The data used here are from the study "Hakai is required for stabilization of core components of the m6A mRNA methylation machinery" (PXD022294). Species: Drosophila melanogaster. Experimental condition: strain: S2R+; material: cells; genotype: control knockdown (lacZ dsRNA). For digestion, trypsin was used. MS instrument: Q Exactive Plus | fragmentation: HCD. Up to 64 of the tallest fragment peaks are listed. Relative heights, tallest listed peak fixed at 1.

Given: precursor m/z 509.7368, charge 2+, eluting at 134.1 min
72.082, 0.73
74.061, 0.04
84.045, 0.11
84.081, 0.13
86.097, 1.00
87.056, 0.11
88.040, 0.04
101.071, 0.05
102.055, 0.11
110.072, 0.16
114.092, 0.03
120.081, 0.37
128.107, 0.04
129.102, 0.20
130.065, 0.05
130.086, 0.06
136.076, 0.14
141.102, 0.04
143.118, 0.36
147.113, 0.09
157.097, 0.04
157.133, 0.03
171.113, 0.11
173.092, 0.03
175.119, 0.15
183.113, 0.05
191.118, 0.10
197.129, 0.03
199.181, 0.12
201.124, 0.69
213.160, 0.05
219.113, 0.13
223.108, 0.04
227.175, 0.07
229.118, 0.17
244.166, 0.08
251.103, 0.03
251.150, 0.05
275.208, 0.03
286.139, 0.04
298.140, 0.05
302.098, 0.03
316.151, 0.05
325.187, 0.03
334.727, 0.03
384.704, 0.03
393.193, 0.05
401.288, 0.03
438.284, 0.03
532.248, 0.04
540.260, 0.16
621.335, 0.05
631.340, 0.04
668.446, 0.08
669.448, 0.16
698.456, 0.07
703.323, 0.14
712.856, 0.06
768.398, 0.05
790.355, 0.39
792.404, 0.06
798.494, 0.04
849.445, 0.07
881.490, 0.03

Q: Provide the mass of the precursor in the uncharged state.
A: It is 1017.459 Da, since (m/z − 1.00728) × 2 gives that value.

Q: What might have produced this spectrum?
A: DLSYFSMR - confident, 98%

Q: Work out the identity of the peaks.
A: 86.097 -> immonium L/I; 88.040 -> a1; 120.081 -> immonium F; 136.076 -> immonium Y; 175.119 -> y1; 201.124 -> a2; 223.108 -> int. SY-28; 229.118 -> b2; 251.103 -> int. SY; 298.140 -> b3-18; 316.151 -> b3; 393.193 -> y3; 540.260 -> y4; 703.323 -> y5; 790.355 -> y6

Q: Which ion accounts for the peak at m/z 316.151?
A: m/z 316.151 is identified as b3, representing the first 3 residues (DLS), charge 1+.